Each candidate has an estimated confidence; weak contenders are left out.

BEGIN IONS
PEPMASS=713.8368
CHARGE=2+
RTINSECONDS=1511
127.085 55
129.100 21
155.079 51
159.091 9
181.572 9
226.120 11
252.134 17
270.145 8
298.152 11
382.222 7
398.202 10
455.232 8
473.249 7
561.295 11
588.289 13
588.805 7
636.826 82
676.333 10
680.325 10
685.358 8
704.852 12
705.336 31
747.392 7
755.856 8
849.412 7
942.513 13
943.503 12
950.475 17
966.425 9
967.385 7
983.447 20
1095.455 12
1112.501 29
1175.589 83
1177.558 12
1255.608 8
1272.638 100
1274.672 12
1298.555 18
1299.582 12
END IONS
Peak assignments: 676.333: y6; 983.447: y9; 1112.501: y10; 1298.555: y11; 588.289: b5; 966.425: b8; 1095.455: y10-NH3; 298.152: b2-NH3; 705.336: parent-NH3 2+; 159.091: imm(W)
Hits:
  KWESGYNTRATN (confidence 99%)
Modified residues: none
Theoretical neutral mass: 1425.6637 Da
Share of listed intensity explained: 20%
Bond coverage: 6 of 11
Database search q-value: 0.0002
Protein's organism: Homo sapiens
Neutral mass: 1425.659 Da
Stretches of unproven order: S4-G5, N7-T8, R9-N12
Probably co-isolated: GPPPQGGRPQGPPQG, charge 2, m/z 713.86; its peaks: 155.079: b2; 252.134: b3; 398.202: y4; 950.475: y10; 1175.589: y12; 1272.638: y13

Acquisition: Derived from Homo sapiens. Sample conditions: material: tear fluid; extract: endogenous peptides (10 kDa filtrate). No protease digestion was performed before the peptides were measured. Fragmentation by HCD; spectra measured on Orbitrap Eclipse.